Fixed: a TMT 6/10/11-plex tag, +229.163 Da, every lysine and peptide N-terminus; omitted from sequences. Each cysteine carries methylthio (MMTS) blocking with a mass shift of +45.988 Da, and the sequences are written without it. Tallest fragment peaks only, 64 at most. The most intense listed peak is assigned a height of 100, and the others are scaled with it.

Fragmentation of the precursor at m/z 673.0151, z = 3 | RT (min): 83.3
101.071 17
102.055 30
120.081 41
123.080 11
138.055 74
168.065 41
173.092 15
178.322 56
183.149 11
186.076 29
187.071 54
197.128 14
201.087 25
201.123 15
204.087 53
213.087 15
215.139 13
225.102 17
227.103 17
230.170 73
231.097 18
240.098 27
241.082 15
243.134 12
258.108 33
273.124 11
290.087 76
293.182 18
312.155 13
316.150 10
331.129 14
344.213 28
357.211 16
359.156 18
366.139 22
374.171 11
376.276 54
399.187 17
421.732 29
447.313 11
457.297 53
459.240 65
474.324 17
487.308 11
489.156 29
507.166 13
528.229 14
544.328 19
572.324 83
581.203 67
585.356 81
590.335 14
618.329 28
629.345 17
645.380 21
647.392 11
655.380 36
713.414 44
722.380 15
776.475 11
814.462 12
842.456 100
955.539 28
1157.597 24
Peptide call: NLQQEISDLTEQIAEG - high, 90%
PTMs: only the fixed ones
Chemical formula: C82[13C]4H142N21[15N]O33
Error: +1.0 ppm
Share of listed intensity explained: 32%
Backbone bonds with an ion: 7 of 15
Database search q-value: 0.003
Termini: one end was not made by the enzyme
Order taken from the database: S7-D8, L9-G16
Peak assignments: 101.071 is immonium Q, 102.055 is immonium E, 187.071 is y2-18, 230.170 is whole tag, 258.108 is y3-18, 316.150 is internal-ISD, 344.213 is b1, 359.156 is internal-TEQ, 457.297 is b2, 585.356 is b3, 713.414 is b4, 814.462 is a5, 842.456 is b5, 955.539 is b6, 1157.597 is b8

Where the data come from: Sample species: Mus musculus. Recorded for this sample: strain: C57BL/6J; material: quadriceps muscle; extract: TiO2 phosphopeptide enrichment (acetyl-lysine flow-through); sex: male; mixed groups: young, aged, aged + Corylin, pooled reference. The protease used was trypsin. Which instrument? Orbitrap Fusion Lumos.